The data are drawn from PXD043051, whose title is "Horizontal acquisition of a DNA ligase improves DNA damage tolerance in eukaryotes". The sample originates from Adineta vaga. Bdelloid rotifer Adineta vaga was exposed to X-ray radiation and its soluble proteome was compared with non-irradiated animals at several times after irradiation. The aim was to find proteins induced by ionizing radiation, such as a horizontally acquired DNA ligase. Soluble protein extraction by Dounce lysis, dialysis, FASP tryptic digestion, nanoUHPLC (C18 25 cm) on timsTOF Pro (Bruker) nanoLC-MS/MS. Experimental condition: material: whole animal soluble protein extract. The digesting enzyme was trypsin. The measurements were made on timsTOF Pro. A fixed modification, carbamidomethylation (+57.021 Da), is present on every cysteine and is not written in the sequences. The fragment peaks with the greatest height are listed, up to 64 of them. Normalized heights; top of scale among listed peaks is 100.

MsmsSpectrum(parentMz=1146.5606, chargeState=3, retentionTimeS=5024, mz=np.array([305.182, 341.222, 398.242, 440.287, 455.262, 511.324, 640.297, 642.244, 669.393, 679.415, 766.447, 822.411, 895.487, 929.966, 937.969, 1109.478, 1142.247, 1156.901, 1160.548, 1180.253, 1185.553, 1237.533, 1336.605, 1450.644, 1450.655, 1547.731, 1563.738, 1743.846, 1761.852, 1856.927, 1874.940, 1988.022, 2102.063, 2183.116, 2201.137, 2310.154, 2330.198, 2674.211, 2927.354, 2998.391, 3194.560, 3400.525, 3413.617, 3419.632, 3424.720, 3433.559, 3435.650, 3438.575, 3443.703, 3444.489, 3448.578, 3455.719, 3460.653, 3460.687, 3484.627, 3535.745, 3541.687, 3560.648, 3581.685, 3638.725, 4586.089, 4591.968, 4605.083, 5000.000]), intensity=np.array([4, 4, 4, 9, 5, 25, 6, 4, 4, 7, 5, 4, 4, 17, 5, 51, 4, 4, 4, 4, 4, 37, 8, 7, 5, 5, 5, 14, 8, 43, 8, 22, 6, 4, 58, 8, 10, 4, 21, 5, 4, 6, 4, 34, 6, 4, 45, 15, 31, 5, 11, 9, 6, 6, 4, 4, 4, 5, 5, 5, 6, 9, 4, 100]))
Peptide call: IQVSGPTGEGEDTYIITILNVQPEDQGDYSAK (confidence 90%)
Calculated mass: 3436.6522 Da | Mass error: +2.3 ppm | Backbone bonds with an ion: 10 of 31 | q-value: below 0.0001 | Order taken from the database: I1-V3, S4-I15, I16-T17, P23-Q26, G27-Y29, S30-K32
Explained peaks: y3+ 305.18 | b3+ 341.22 | int(ILNV) 440.29 | int(LNVQ) 455.26 | y6+ 640.30 | y10+ 1109.48 | y11+ 1237.53 | y12+ 1336.61 | y13+ 1450.64 | b15+ 1547.73 | y14+ 1563.74 | b17-H2O+ 1743.85 | b17+ 1761.85 | b18-H2O+ 1856.93 | b18+ 1874.94 | b19+ 1988.02 | b20+ 2102.06 | b21-H2O+ 2183.12 | b21+ 2201.14